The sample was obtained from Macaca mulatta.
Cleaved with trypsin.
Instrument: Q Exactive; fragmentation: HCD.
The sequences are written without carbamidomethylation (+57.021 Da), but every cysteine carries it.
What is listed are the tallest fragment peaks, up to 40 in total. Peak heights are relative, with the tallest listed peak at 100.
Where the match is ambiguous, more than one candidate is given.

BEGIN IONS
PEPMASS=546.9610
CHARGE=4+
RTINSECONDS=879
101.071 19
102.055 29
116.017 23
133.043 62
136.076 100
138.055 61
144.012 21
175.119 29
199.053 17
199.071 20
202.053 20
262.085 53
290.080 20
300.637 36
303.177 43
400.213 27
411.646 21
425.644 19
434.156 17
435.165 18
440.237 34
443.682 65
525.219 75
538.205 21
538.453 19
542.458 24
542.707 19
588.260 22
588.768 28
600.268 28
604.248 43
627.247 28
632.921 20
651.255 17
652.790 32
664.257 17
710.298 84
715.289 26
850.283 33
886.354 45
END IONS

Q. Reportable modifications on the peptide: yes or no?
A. The answer is no.

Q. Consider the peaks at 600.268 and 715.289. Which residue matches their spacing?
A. For a gap of 115.021, the match is aspartate (D), with residue mass 115.027.

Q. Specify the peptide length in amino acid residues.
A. The peptide is 17 residues long.

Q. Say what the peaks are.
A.
| m/z | ion |
|---|---|
| 175.119 | y1 |
| 303.177 | y2 |
| 440.237 | y3 |
| 600.268 | y4 |
| 300.637 | y4²⁺ |
| 715.289 | y5 |
| 886.354 | y7 |
| 443.682 | y7²⁺ |
| 525.219 | y8²⁺ |
| 604.248 | y10²⁺ |
| 290.080 | b2 |
| 850.283 | b6 |
| 425.644 | b6²⁺ |
| 435.165 | y7-NH3²⁺ |
| 133.043 | a1 |
| 262.085 | a2 |
| 542.458 | parent-H2O⁴⁺ |
| 542.707 | parent-NH3⁴⁺ |
| 101.071 | imm. Q |
| 102.055 | imm. E |
| 136.076 | imm. Y |

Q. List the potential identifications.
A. CEDRCEQGTYGNDCHQR [almost certain, 99%]

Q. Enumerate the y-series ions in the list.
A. y1, y2, y3, y4, y5, y7, y8 and y10.

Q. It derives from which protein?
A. Multiple epidermal growth factor-like domains protein 10 (MEGF10, A0A1D5QM22), residues 178 to 194 (other genes whose proteins hold it: 1).

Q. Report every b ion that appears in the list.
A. b2 and b6.

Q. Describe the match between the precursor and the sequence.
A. The error is -0.8 ppm, given a calculated m/z of 546.9615.